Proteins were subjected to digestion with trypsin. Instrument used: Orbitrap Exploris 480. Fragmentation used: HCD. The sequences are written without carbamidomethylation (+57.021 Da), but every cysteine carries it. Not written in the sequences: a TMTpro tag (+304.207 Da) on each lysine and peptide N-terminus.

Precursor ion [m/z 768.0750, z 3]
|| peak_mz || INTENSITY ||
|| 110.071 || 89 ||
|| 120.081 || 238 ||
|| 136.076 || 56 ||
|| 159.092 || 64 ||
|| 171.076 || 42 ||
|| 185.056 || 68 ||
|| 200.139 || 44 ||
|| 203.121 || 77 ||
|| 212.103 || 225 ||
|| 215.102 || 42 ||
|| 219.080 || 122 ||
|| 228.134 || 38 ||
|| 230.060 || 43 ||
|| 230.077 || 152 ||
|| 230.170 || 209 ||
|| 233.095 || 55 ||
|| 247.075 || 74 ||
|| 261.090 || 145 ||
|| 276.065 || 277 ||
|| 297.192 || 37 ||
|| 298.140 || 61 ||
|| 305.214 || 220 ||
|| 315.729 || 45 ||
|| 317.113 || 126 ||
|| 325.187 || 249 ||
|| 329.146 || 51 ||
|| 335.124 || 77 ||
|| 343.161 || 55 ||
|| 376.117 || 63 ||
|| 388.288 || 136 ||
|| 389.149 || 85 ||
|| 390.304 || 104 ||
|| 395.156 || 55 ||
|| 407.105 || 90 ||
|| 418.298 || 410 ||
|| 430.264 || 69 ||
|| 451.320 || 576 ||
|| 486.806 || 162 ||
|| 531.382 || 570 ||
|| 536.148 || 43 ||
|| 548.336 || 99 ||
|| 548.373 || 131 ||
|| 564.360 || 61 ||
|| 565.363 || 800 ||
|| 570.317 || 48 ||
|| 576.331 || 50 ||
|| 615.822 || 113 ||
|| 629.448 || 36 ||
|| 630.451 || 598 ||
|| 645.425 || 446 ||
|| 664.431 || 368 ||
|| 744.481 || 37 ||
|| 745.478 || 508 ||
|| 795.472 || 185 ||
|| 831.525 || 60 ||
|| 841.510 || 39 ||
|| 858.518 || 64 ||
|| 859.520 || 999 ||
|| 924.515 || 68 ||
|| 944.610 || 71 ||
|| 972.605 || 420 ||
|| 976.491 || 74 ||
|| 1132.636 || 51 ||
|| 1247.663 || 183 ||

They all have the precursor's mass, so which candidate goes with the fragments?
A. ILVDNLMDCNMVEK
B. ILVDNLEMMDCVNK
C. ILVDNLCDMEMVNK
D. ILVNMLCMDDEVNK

ILVDNLCDMEMVNK, choice C. Ion types: b and y; matched: 8 for A, 9 for B, 13 for C and 7 for D.

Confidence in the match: confident
Peak labels:
ion	m/z
y1	451.320
y2	565.363
y3	664.431
y4	795.472
y5	924.515
b1	418.298
b2	531.382
b3	630.451
b4	745.478
b5	859.520
b6	972.605
b7	1132.636
b8	1247.663
y2-17	548.336
b5-18	841.510
a1	390.304
a5	831.525
a6	944.610
int(NL-28)	200.139
int(VD)	215.102
int(DM-28)	219.080
int(NL)	228.134
int(DN)	230.077
int(ME-28)	233.095
int(DM)	247.075
int(ME)	261.090
int(CD)	276.065
int(VDN)	329.146
int(DNL)	343.161
int(DME)	376.117
int(LCD)	389.149
int(CDM)	407.105
int(CDME)	536.148
intact tag	305.214